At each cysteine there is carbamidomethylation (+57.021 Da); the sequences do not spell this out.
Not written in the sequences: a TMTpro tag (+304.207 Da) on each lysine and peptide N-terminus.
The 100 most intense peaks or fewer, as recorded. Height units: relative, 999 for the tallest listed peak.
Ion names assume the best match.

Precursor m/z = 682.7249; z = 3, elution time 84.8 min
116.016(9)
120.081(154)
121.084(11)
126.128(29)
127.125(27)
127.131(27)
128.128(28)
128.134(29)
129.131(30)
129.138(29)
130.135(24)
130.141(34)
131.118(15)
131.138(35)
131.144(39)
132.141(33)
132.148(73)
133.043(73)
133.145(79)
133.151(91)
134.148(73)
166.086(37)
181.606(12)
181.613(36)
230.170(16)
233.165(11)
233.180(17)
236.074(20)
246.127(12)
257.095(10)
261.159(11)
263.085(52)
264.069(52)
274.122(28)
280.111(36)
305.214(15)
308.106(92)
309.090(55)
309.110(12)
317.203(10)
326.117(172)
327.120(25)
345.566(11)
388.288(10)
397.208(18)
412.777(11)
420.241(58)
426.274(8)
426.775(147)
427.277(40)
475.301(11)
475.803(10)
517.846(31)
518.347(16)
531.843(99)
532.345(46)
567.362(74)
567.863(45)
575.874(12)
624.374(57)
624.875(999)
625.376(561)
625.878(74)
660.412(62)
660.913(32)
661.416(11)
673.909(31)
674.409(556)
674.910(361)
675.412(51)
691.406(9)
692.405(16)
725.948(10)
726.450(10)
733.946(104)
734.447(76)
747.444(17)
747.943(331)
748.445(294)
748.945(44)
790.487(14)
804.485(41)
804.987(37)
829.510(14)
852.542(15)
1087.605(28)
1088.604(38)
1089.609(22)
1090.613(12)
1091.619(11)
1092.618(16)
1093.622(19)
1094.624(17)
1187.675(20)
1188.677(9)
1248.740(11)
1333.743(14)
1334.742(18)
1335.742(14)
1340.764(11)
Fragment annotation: {"120.081": "F immonium", "121.084": "F immonium iso1", "126.128": "reporter ion", "127.125": "reporter ion", "127.131": "reporter ion", "128.128": "reporter ion", "128.134": "reporter ion", "129.131": "reporter ion", "129.138": "reporter ion", "130.135": "reporter ion", "130.141": "reporter ion", "131.138": "reporter ion", "131.144": "reporter ion", "132.141": "reporter ion", "132.148": "reporter ion", "133.043": "C(cam) immonium", "133.145": "reporter ion", "133.151": "reporter ion", "134.148": "reporter ion", "166.086": "y1", "233.165": "internal FL-CO", "246.127": "internal IC-CO", "261.159": "internal FL", "274.122": "internal IC", "305.214": "whole tag", "308.106": "y2-H2O", "309.110": "y2-H2O iso1", "326.117": "y2", "327.120": "y2 iso1", "397.208": "internal PIAD", "420.241": "b1", "426.775": "b2^2", "427.277": "b2^2 iso1", "475.301": "b3^2", "475.803": "b3^2 iso1", "531.843": "b4^2", "532.345": "b4^2 iso1", "567.362": "b5^2", "567.863": "b5^2 iso1", "624.875": "b6^2", "625.376": "b6^2 iso1", "625.878": "b6^2 iso2", "674.409": "b7^2", "674.910": "b7^2 iso1", "675.412": "b7^2 iso2", "747.943": "b8^2", "748.445": "b8^2 iso1", "748.945": "b8^2 iso2", "804.485": "b9^2", "804.987": "b9^2 iso1", "852.542": "b2", "1248.740": "b6"}
Peptide call: DKPIADVFLICF
Confidence in the match: 0.99
Modified residues: only the fixed ones; Chemical formula: C84[13C]14H154N16[15N]4O24S; Bonds covered: 11 of 11; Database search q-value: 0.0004; Taxon: Homo sapiens; Measured neutral mass: 2045.153 Da; Order taken from the database: none

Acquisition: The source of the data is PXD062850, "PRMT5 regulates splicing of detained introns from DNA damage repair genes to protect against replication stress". The material is from Homo sapiens. Sample conditions: material: Merkel cell carcinoma cells. Enzyme used for proteolysis: trypsin. Fragmentation by HCD; spectra measured on Orbitrap Eclipse.